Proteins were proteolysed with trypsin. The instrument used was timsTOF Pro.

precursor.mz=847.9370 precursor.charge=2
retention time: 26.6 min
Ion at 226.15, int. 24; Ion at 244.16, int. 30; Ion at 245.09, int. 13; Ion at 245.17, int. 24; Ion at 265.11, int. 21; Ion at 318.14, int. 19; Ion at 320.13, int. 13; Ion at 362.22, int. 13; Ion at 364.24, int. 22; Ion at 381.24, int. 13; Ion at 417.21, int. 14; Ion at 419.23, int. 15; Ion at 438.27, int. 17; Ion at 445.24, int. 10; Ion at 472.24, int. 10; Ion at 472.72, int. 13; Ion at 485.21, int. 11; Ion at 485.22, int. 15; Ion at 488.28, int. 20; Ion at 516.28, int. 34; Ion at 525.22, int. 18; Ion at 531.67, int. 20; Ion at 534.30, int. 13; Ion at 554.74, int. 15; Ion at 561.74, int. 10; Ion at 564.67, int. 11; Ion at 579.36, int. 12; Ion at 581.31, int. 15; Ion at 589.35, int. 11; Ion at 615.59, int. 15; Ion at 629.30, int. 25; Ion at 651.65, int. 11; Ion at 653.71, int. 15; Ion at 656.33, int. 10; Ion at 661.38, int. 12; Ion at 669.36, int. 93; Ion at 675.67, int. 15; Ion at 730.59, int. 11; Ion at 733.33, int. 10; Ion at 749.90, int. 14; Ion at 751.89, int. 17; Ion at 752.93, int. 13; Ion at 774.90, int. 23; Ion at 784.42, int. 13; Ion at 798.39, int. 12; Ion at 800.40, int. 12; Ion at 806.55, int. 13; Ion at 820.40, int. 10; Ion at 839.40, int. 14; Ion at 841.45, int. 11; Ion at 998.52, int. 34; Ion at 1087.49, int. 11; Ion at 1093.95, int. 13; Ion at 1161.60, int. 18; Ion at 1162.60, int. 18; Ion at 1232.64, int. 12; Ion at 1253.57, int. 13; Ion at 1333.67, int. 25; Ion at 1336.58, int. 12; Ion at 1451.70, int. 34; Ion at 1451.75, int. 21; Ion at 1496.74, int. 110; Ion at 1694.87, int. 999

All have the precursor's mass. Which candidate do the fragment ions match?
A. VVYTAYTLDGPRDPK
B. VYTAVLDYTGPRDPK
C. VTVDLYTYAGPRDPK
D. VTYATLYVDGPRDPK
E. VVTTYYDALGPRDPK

Answer: A

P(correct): 99%
Peak labels: y2-H2O (226.15); b4-H2O (445.24); b5-H2O (516.28); b5 (534.30); y10^2+ (581.31); y6 (669.36); b7 (798.39); y9 (998.52); y10 (1161.60); b11-H2O (1162.60); y11 (1232.64); y12 (1333.67); b13 (1451.70); y13 (1496.74); p (1694.87)